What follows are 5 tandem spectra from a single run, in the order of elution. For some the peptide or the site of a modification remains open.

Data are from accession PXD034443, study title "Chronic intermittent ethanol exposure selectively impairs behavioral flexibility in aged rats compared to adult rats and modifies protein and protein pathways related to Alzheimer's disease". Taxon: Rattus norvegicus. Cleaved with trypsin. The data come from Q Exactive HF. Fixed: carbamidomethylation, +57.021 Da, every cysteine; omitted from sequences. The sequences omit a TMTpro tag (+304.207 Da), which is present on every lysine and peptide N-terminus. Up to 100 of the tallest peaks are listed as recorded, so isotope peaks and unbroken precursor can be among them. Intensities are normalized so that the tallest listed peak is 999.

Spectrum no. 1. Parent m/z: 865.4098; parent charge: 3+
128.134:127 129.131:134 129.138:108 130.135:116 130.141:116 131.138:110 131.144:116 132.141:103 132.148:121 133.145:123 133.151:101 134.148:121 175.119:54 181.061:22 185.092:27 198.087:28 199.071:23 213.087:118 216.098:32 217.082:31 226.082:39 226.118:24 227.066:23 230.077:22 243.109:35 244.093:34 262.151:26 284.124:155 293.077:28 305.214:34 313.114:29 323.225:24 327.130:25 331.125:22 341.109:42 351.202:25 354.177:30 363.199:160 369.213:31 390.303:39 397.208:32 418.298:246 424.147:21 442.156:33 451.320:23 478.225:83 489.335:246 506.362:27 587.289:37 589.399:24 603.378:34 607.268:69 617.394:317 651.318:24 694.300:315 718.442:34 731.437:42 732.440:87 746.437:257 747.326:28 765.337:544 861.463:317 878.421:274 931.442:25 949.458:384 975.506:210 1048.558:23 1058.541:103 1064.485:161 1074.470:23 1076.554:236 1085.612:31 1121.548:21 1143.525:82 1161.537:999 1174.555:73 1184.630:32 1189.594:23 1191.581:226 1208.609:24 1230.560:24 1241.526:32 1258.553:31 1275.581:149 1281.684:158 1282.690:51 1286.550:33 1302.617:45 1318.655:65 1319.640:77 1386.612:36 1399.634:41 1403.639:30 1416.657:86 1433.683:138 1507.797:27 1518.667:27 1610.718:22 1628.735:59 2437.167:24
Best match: LAQEDNTDQNPDALASEDTSR
Probability: 0.99
Error: +0.4 ppm
Explained intensity: 87%
Cleavages seen: 20 of 20
Identified fragments:
  175.119 y1 +R
  262.151 y2 +S
  363.199 y3 +T
  478.225 y4 +D
  607.268 y5 +E
  694.300 y6 +S
  765.337 y7 +A
  878.421 y8 +L
  949.458 y9 +A
  1064.485 y10 +D
  1161.537 y11 +P
  1275.581 y12 +N
  1403.639 y13 +Q
  1518.667 y14 +D
  418.298 b1 +L
  489.335 b2 +A
  617.394 b3 +Q
  746.437 b4 +E
  861.463 b5 +D
  975.506 b6 +N
  1076.554 b7 +T
  1191.581 b8 +D
  1319.640 b9 +Q
  1433.683 b10 +N
  747.326 y7-H2O
  931.442 y9-H2O
  1143.525 y11-H2O
  1258.553 y12-NH3
  1386.612 y13-NH3
  1058.541 b7-H2O
  1174.555 b8-NH3
  1302.617 b9-NH3
  1416.657 b10-NH3
  1628.735 b12-NH3
  390.303 a1
  589.399 a3
  718.442 a4
  1048.558 a7
  185.092 internal-PD-CO
  198.087 internal-NT-H2O
  199.071 internal-TD-H2O
  213.087 internal-PD
  216.098 internal-NT
  217.082 internal-TD
  230.077 internal-DN
  243.109 internal-QN
  244.093 internal-DQ
  284.124 internal-PDA
  313.114 internal-DNT-H2O
  327.130 internal-NPD
  331.125 internal-DNT
  397.208 internal-PDAL
  305.214 whole tag
  128.134 reporter ion
  129.131 reporter ion
  129.138 reporter ion
  130.135 reporter ion
  130.141 reporter ion
  131.138 reporter ion
  131.144 reporter ion
  132.141 reporter ion
  132.148 reporter ion
  133.145 reporter ion
  133.151 reporter ion
  134.148 reporter ion

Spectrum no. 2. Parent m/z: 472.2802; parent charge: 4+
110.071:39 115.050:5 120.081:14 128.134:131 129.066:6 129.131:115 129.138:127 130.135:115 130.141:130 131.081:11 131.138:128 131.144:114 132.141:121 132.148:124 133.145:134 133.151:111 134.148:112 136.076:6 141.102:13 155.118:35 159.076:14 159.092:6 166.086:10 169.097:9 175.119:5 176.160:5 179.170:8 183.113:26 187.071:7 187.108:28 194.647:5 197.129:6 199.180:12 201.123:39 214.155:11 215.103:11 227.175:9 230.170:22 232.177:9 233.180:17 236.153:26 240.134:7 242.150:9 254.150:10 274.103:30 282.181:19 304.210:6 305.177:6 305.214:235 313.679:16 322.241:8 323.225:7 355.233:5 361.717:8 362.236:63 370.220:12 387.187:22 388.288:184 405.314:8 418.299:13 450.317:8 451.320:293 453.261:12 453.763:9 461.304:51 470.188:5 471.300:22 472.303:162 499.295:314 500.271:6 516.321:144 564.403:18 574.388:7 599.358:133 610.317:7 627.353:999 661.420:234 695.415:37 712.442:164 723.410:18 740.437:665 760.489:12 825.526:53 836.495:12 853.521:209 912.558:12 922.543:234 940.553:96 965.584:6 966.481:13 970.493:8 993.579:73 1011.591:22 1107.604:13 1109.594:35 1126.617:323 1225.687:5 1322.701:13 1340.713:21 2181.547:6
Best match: GHQLLSADVD[Dehydrated]IK
Probability: 0.90
Error: -0.1 ppm
Explained intensity: 85%
Cleavages seen: 11 of 11
Identified fragments:
  451.320 y1 +K
  564.403 y2 +I
  661.420 y3 +D[Dehydrated]
  760.489 y4 +V
  362.236 b1 +G
  499.295 b2 +H
  627.353 b3 +Q
  740.437 b4 +L
  853.521 b5 +L
  940.553 b6 +S
  1011.591 b7 +A
  1126.617 b8 +D
  1225.687 b9 +V
  1322.701 b10 +D[Dehydrated]
  305.177 b3-H2O++
  723.410 b4-NH3
  361.717 b4-H2O++
  836.495 b5-NH3
  922.543 b6-H2O
  993.579 b7-H2O
  1109.594 b8-NH3
  599.358 a3
  712.442 a4
  825.526 a5
  912.558 a6
  131.081 internal-SA-CO
  159.076 internal-SA
  183.113 internal-LS-H2O
  187.071 internal-AD
  187.108 internal-DV-CO
  199.180 internal-LL-CO
  201.123 internal-LS
  214.155 internal-QL-CO
  215.103 internal-DV
  227.175 internal-LL
  242.150 internal-QL
  274.103 internal-SAD
  355.233 internal-QLL
  387.187 internal-LSAD
  110.071 imm H
  305.214 whole tag
  128.134 reporter ion
  129.131 reporter ion
  129.138 reporter ion
  130.135 reporter ion
  130.141 reporter ion
  131.138 reporter ion
  131.144 reporter ion
  132.141 reporter ion
  132.148 reporter ion
  133.145 reporter ion
  133.151 reporter ion
  134.148 reporter ion

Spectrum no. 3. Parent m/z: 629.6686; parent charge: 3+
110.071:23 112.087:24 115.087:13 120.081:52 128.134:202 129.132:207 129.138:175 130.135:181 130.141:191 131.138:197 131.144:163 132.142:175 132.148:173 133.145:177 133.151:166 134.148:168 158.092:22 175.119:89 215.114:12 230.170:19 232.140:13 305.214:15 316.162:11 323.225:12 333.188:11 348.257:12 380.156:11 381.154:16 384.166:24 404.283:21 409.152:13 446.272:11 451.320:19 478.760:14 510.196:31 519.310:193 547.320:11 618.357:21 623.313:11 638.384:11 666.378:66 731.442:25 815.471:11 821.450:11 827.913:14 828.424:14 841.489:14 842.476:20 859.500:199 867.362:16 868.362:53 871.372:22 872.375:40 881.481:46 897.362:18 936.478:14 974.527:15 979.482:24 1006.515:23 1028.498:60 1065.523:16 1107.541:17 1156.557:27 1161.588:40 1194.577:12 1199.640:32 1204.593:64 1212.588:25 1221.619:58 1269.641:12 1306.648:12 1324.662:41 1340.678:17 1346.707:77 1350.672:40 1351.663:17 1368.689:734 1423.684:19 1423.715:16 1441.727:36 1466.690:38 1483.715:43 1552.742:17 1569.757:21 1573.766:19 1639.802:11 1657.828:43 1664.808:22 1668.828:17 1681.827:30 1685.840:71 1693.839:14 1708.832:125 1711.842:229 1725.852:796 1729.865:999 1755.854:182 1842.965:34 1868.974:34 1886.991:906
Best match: VDFPQDQLATLTGR with a sodium ion in place of a proton (+21.982 Da) (unlocalised)
Probability: 0.90
Identified fragments:
  175.119 y1 +R
  232.140 y2 +G
  333.188 y3 +T
  446.272 y4 +L
  547.320 y5 +T
  618.357 y6 +A
  731.442 y7 +L
  859.500 y8 +Q
  1221.619 y11 +PQD[Cation:Na]
  1368.689 y12 +F
  1483.715 y13 +D
  404.283 b1 +V
  519.310 b2 +D
  666.378 b3 +F
  1028.498 b6 +PQD[Cation:Na]
  1156.557 b7 +Q
  1269.641 b8 +L
  1340.678 b9 +A
  1441.727 b10 +T
  158.092 y1-NH3
  215.114 y2-NH3
  316.162 y3-NH3
  841.489 y8-H2O
  842.476 y8-NH3
  979.482 y9-NH3
  1107.541 y10-NH3
  1204.593 y11-NH3
  1350.672 y12-H2O
  1466.690 y13-NH3
  1423.715 b10-H2O
  638.384 a3
  1886.991 parent
  510.196 internal-FPQD[Cation:Na]
  112.087 imm R-NH3
  120.081 imm F
  305.214 whole tag
  128.134 reporter ion
  129.132 reporter ion
  129.138 reporter ion
  130.135 reporter ion
  130.141 reporter ion
  131.138 reporter ion
  131.144 reporter ion
  132.142 reporter ion
  132.148 reporter ion
  133.145 reporter ion
  133.151 reporter ion
  134.148 reporter ion

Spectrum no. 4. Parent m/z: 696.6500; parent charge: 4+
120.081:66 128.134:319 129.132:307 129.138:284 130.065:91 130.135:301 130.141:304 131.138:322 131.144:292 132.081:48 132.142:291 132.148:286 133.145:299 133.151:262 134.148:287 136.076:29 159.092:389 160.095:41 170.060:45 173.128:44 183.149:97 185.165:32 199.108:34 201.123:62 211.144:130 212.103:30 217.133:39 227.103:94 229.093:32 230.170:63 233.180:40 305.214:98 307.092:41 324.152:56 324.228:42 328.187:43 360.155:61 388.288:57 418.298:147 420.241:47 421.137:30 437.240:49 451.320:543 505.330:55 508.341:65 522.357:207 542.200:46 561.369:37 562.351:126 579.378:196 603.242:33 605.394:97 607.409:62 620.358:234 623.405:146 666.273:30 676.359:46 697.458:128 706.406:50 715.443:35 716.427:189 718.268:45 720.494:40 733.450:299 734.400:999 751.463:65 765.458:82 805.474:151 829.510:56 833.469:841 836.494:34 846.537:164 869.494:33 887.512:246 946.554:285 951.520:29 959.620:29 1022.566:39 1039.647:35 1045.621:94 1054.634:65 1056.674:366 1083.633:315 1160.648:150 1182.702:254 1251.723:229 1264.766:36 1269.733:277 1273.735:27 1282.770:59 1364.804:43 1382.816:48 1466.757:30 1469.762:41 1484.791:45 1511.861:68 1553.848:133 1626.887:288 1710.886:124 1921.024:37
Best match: none found

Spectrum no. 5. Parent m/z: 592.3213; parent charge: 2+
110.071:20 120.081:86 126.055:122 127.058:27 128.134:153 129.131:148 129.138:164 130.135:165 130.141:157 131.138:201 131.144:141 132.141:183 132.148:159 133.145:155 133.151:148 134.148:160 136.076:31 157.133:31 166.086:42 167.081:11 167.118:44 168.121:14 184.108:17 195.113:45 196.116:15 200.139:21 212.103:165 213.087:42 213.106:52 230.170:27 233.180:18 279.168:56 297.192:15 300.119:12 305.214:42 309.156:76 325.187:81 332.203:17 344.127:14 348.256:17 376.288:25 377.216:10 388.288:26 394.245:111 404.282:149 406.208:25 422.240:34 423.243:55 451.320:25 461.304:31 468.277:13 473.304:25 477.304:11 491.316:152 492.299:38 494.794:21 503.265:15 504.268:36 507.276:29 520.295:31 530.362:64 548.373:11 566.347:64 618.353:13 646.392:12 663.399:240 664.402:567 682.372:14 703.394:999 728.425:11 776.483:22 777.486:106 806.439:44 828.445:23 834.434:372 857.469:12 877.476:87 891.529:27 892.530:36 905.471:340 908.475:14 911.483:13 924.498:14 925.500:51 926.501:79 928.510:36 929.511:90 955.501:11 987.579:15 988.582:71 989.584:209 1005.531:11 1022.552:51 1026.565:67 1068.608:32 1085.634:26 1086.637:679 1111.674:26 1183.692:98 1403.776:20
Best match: VSPDMAIF
Probability: 0.98
Error: +0.1 ppm
Explained intensity: 51%
Cleavages seen: 6 of 7
Identified fragments:
  166.086 y1 +F
  279.168 y2 +I
  404.282 b1 +V
  491.316 b2 +S
  703.394 b4 +PD
  834.434 b5 +M
  905.471 b6 +A
  473.304 b2-H2O
  376.288 a1
  806.439 a5
  877.476 a6
  300.119 internal-SPD
  344.127 internal-PDM
  120.081 imm F
  305.214 whole tag
  128.134 reporter ion
  129.131 reporter ion
  129.138 reporter ion
  130.135 reporter ion
  130.141 reporter ion
  131.138 reporter ion
  131.144 reporter ion
  132.141 reporter ion
  132.148 reporter ion
  133.145 reporter ion
  133.151 reporter ion
  134.148 reporter ion